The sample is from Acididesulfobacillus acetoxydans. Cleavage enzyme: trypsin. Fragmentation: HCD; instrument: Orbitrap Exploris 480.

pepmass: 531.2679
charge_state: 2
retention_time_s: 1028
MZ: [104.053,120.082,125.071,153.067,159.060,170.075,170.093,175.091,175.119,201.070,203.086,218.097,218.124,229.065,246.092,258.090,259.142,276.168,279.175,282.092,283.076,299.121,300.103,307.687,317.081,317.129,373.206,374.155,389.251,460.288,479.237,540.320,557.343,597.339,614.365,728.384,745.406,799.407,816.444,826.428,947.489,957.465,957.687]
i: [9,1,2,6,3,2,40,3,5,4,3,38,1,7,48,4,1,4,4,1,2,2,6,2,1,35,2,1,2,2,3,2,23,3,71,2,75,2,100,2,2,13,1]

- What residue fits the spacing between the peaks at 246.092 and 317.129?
  The gap comes to 71.037. The residue that fits is alanine (A), residue mass 71.037.

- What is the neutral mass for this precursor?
  In daltons, 1060.521, from (m/z − 1.00728) × 2.

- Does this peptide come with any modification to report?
  Nope.

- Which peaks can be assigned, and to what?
  175.12  y1
276.17  y2
389.25  y3
460.29  y4
557.34  y5
279.18  y5^2
614.37  y6
307.69  y6^2
745.41  y7
373.21  y7^2
816.44  y8
947.49  y9
246.09  b2
317.13  b3
259.14  y2-NH3
540.32  y5-NH3
597.34  y6-NH3
728.38  y7-NH3
229.07  b2-NH3
299.12  b3-H2O
300.10  b3-NH3
218.10  a2
175.09  MA-CO internal
203.09  MA internal
104.05  M immonium

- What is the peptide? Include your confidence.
  NMAMGPALTR, 99%